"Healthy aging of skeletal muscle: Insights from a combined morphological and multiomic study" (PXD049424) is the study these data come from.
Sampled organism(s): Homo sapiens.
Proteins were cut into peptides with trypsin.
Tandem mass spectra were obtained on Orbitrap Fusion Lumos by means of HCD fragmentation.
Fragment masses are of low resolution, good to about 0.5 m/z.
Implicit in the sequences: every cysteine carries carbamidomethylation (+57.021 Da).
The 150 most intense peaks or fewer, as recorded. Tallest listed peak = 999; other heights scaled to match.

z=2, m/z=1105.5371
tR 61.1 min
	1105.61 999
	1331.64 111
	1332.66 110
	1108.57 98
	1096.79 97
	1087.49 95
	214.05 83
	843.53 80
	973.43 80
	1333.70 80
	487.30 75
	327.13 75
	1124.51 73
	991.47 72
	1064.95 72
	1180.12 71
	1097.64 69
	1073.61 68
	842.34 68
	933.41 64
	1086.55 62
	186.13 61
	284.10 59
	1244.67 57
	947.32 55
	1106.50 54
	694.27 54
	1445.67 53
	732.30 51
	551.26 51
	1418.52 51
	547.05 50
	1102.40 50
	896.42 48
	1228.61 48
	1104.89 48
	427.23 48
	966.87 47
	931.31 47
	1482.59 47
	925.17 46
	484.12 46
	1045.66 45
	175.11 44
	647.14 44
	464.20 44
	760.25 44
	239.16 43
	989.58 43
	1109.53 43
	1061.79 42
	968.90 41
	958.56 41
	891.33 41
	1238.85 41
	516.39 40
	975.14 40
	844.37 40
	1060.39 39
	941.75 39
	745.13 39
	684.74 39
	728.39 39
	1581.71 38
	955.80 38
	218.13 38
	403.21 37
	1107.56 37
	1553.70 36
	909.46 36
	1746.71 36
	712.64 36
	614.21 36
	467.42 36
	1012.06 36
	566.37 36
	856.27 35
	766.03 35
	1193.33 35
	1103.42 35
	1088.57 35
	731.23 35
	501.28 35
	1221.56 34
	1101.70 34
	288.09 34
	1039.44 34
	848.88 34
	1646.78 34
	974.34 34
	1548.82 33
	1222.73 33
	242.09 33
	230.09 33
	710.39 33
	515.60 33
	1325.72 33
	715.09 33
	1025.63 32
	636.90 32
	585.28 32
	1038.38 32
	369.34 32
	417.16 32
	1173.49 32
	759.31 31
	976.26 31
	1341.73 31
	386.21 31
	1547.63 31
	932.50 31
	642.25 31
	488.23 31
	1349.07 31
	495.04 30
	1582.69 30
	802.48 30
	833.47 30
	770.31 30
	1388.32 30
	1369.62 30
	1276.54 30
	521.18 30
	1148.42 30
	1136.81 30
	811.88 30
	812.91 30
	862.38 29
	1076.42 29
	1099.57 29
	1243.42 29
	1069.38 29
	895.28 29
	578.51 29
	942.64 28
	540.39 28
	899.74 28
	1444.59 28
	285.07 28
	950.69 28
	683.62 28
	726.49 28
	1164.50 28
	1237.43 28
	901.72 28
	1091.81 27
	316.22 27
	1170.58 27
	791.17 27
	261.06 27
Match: NVIHTYNMLPDAM(+15.99)SFELAK
Posterior probability: 0.55
Also possible: NVIHTYNM(+15.99)LPDAMSFELAK 0.45
Protein match: Nebulin (NEB, P20929); Protein positions: 1895-1913; Species: Homo sapiens; Measured neutral mass: 2209.060 Da
Fragment assignments (top candidate): y2+ (218.13); y6+ (694.27); y10+ (1124.51); y11+ (1237.43); y12++ (684.74); y13+ (1482.59); y15+ (1746.71); b2+ (214.05); b3+ (327.13); b4+ (464.20); b6+ (728.39); b7+ (842.34); b8+ (973.43); b9+ (1086.55); b12+ (1369.62); b14++ (802.48); b6-H2O+ (710.39); b9-NH3+ (1069.38); a2+ (186.13); parent-H2O++ (1096.79); b8+ isotope (974.34)